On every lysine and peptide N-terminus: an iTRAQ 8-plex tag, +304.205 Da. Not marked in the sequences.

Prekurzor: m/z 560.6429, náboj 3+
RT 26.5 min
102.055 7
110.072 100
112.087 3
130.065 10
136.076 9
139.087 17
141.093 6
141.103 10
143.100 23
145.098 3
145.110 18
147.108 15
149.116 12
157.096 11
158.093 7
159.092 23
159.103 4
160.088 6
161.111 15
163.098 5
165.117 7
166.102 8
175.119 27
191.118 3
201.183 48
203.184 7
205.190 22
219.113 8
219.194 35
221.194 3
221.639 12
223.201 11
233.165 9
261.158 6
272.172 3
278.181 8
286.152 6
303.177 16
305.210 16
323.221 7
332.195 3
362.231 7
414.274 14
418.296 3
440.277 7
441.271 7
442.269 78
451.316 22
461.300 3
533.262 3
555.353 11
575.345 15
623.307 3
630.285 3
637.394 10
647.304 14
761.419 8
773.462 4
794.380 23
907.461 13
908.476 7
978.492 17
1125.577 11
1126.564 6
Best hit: HIFAIFNTEQR (low); alternatively HIFALFNTEQR (low)
The sequence fits with Ile and with Leu.
Precursor neutral mass: 1678.907 Da
Fragment assignments (top candidate): 175.119 = y1; 303.177 = y2; 533.262 = y4; 647.304 = y5; 794.380 = y6; 907.461 = y7; 978.492 = y8; 1125.577 = y9; 442.269 = b1; 221.639 = b1++; 555.353 = b2; 278.181 = b2++; 773.462 = b4; 158.093 = y1-NH3; 286.152 = y2-NH3; 630.285 = y5-NH3; 414.274 = a1; 191.118 = int(FA-CO); 219.113 = int(FA); 233.165 = int(IF-CO); 261.158 = int(IF); 332.195 = int(IFA); 102.055 = Imm-E; 110.072 = Imm-H; 112.087 = Imm-R-NH3; 305.210 = cleaved tag

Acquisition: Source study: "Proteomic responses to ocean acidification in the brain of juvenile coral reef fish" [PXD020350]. Taxonomy: Acanthochromis polyacanthus. Conditions of this sample: material: whole brain; time: juvenile, 5 weeks old; extract: protein, tryptic peptides, SCX fractionated; mixed channels: control and elevated CO2 (short-term, long-term, inter-generational) for sensitive and tolerant parental phenotypes. Peptides were generated by digestion with trypsin. Which instrument? Q Exactive HF.